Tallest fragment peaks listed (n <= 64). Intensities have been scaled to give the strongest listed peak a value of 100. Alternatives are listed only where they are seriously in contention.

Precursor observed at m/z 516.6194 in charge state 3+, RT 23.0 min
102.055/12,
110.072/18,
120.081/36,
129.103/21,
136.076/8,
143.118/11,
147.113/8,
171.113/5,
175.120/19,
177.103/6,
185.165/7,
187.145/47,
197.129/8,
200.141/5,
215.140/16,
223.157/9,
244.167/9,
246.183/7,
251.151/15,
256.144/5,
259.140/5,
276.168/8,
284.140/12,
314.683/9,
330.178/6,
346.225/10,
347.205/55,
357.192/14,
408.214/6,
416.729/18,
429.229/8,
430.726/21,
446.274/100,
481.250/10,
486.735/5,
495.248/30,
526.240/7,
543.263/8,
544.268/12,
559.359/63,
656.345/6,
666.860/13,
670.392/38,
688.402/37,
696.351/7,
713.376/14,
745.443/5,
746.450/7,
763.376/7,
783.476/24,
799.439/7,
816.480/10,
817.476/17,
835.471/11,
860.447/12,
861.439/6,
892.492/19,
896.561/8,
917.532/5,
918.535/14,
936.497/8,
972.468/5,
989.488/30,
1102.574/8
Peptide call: KYHNLGFEIVATR 99%
Mods: none
Backbone bonds with an ion: 9 of 12
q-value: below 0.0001
Protein: Carbamoyl phosphate synthase large chain (carB, Q6LYH8)
Protein positions: 971-983
Observed mass: 1546.836 Da
Order taken from the database: K1-H3, N4-L5
Peak assignments:
m/z 102.06: E immonium
m/z 110.07: H immonium
m/z 120.08: F immonium
m/z 136.08: Y immonium
m/z 143.12: int LG-CO
m/z 171.11: int LG
m/z 175.12: y1
m/z 259.14: y2-NH3
m/z 276.17: y2
m/z 330.18: y3-NH3
m/z 347.21: y3
m/z 357.19: b6²⁺
m/z 429.23: b3
m/z 430.73: b7²⁺
m/z 446.27: y4
m/z 486.74: b8-NH3²⁺
m/z 495.25: b8²⁺
m/z 526.24: b4-NH3
m/z 559.36: y5
m/z 670.39: y6-H2O
m/z 688.40: y6
m/z 696.35: b6-NH3
m/z 713.38: b6
m/z 835.47: y7
m/z 860.45: b7
m/z 892.49: y8
m/z 972.47: b8-NH3
m/z 989.49: b8
m/z 1102.57: b9

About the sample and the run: Species in the dataset: Nitratidesulfovibrio vulgaris str. Hildenborough and Methanococcus maripaludis S2. The sample: material: whole cells; medium: CCMA medium, anaerobic, 37 °C; time: stationary phase. The proteins were cleaved with trypsin. Spectra from Orbitrap Exploris 480, fragmentation method HCD.